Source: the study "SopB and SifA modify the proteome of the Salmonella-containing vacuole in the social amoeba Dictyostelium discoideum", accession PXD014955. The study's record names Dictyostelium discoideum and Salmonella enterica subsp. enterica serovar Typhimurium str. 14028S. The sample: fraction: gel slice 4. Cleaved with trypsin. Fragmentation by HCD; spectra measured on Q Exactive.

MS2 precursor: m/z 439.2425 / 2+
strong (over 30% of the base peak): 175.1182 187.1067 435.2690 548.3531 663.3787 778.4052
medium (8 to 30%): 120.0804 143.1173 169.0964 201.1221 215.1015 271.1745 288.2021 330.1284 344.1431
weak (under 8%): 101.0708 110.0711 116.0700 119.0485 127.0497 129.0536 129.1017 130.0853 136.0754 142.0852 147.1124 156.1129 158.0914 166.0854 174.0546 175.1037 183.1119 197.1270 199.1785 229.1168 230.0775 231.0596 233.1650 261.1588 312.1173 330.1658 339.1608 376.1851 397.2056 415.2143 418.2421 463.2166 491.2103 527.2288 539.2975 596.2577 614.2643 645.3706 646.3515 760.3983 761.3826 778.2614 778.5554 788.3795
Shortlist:
1. VDDLFIR, very high
Modified residues: none; Chemical formula: C40H64N10O12; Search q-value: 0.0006; Protein match: Nicastrin (ncstn, Q54JT7); Protein positions: 480-486
Ions assigned:
imm(F) 120.0804
y1-NH3 158.0914
y1 175.1182
a2 187.1067
internal DL-CO 201.1221
b2 215.1015
internal DL 229.1168
internal DD 231.0596
internal LF-CO 233.1650
internal LF 261.1588
y2-NH3 271.1745
y2 288.2021
b3-H2O 312.1173
b3 330.1284
internal DDL 344.1431
internal DLF 376.1851
y3-NH3 418.2421
y3 435.2690
internal DDLF 491.2103
y4 548.3531
y5-H2O 645.3706
y5-NH3 646.3515
y5 663.3787
y6-H2O 760.3983
y6-NH3 761.3826
y6 778.4052